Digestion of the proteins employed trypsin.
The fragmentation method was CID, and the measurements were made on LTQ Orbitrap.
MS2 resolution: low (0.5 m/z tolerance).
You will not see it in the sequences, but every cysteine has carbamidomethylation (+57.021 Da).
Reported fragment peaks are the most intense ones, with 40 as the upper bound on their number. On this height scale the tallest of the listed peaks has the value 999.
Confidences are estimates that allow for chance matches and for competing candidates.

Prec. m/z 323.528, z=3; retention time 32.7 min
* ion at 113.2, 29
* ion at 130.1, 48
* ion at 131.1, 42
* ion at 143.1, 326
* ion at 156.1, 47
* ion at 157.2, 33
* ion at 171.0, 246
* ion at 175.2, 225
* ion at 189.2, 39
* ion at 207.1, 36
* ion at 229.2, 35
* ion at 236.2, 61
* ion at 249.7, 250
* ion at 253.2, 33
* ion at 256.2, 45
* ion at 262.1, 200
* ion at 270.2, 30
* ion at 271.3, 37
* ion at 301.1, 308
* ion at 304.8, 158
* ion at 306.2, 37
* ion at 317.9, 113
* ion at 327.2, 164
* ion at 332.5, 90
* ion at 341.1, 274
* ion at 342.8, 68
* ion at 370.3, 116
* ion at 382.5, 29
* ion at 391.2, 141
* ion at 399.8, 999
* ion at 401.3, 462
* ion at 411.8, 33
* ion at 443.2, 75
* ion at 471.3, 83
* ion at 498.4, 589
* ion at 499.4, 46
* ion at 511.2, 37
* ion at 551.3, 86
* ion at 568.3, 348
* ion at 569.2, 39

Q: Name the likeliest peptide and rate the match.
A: {"GINWPLIR": "very strong, 98%"}

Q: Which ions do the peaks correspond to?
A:
ion	m/z
a2	143.1
b2	171.0
y1	175.2
b4^2	236.2
y4^2	249.7
y2-H2O	270.2
prec-H2O^3	317.9
b6^2	341.1
y5^2	342.8
y6^2	399.8
y3	401.3
b4	471.3
y4	498.4
y4+i	499.4
b5-NH3	551.3
b5	568.3
b5+i	569.2